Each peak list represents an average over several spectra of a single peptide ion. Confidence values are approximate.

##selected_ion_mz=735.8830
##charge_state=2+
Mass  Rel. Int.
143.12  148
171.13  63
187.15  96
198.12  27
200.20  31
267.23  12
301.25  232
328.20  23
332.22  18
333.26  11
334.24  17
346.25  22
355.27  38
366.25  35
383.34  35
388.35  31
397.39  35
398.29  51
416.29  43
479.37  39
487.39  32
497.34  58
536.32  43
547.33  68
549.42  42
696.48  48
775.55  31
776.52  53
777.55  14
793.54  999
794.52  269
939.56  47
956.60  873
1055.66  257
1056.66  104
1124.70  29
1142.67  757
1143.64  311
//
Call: TGGISVYPFTSSVR
Confidence: good
Other candidates: none close
Molecular formula: C66H103N17O21; Explained intensity: 86%; Order not fixed by the main ion series: T1-I4, T10-R14
Ion assignments: 198.12 [b3-H2O] | 301.25 [a4] | 388.35 [a5] | 397.39 [y7 2+] | 398.29 [b5-H2O] | 416.29 [b5] | 487.39 [a6] | 497.34 [b6-H2O] | 549.42 [y5] | 696.48 [y6] | 776.52 [y7-NH3] | 777.55 [y7-NH3 isotope] | 793.54 [y7] | 794.52 [y7 isotope] | 939.56 [y8-NH3] | 956.60 [y8] | 1055.66 [y9] | 1056.66 [y9 isotope] | 1124.70 [y10-H2O] | 1142.67 [y10] | 1143.64 [y10 isotope]

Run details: Taxonomy: Zea mays. The method of fragmentation was HCD. The fragment scans are low resolution (about ±0.5 m/z).